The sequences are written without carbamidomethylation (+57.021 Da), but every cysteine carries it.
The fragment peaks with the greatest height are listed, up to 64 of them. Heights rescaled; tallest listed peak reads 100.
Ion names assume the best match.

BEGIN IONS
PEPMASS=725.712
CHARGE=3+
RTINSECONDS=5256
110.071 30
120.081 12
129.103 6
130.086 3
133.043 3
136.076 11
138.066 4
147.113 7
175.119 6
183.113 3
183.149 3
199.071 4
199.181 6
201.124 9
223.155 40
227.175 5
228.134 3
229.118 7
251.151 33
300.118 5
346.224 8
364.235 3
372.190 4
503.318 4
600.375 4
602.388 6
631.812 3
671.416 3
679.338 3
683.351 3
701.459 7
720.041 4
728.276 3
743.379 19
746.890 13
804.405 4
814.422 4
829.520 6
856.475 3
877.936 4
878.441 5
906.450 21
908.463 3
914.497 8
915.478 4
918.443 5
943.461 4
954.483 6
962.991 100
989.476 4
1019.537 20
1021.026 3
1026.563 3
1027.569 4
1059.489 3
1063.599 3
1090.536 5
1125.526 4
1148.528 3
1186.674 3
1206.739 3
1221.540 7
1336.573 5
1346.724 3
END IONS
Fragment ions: 175.119 -> y1+ +R, 671.416 -> y6+, 746.890 -> y14++, 804.405 -> y15++ +D, 877.936 -> y16++ +F, 906.450 -> y17++ +G, 962.991 -> y18++ +L, 1019.537 -> y19++ +I, 251.151 -> b2+ +HI, 364.235 -> b3+ +L, 683.351 -> b6+ +GFD, 1148.528 -> b11+, 954.483 -> y18-NH3++, 346.224 -> b3-H2O+, 223.155 -> a2+, 720.041 -> p-NH3+++, 199.181 -> internal IL-CO, 227.175 -> internal IL, 228.134 -> internal LN, 110.071 -> H immonium, 120.081 -> F immonium, 878.441 -> y16++ 13C
Call: HILGFDTGDAVLNEAAQILR + a sodium ion in place of a proton (+21.982 Da) (site open)
Estimated confidence: 90%
Taxon: Mus musculus | Observed mass: 2174.114 Da

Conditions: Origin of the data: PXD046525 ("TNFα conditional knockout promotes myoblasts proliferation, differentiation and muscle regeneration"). organism=Mus musculus. The sample: material: primary myoblasts; genotype: floxed control (Tnf flox); time: 2 days differentiation; extract: nuclear protein fraction. Digestion: trypsin. Recorded with HCD fragmentation (instrument: Orbitrap Exploris 480).